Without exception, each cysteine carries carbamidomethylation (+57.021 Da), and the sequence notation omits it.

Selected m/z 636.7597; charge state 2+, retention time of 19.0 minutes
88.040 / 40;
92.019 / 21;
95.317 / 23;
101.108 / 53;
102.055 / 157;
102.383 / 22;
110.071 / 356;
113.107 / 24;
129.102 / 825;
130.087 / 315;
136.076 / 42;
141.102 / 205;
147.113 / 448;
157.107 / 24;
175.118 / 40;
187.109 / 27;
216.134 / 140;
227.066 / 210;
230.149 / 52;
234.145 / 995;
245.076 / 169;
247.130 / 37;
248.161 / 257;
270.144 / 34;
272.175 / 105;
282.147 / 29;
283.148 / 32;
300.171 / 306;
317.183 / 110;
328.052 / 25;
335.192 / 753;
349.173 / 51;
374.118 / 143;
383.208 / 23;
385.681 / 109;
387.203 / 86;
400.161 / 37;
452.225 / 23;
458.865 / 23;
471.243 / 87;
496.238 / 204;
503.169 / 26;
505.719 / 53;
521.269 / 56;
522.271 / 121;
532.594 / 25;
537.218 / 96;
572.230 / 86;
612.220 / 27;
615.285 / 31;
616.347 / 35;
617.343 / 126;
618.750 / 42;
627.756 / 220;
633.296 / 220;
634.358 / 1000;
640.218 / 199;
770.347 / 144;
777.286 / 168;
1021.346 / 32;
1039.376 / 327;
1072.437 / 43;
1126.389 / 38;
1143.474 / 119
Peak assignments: Imm-D (88.04); Imm-K (101.11); a1 (102.06); Imm-H (110.07); y1-H2O (129.10); y1-NH3 (130.09); y1 (147.11); y2-H2O (216.13); b2-H2O (227.07); y2 (234.15); b2 (245.08); y3 (349.17); b3 (374.12); y6^2 (385.68); int(HFD) (400.16); y4 (496.24); b4 (503.17); y8-H2O^2 (505.72); int(HHFD) (537.22); y9^2 (572.23); a5 (612.22); y5-H2O (615.29); prec-H2O^2 (627.76); y5 (633.30); b5 (640.22); y6 (770.35); b6 (777.29); b8-H2O (1021.35); b8 (1039.38); b9 (1126.39); y9 (1143.47)
Assignment: [+42.0106]-SDEEHHFDSK
Confidence: near certain
Precursor mass error: -0.5 ppm
Explained intensity: 61%
Bond coverage: 9 of 9
Neutral mass: 1271.505 Da
Stretches of unproven order: none

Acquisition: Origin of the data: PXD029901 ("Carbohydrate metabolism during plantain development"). Sample organism: Musa AAB Group. Sample details: material: fruit pulp; extract: phenol extraction, ammonium acetate precipitation, tryptic digest. Enzymatic digestion was performed using trypsin. Which instrument? Q Exactive.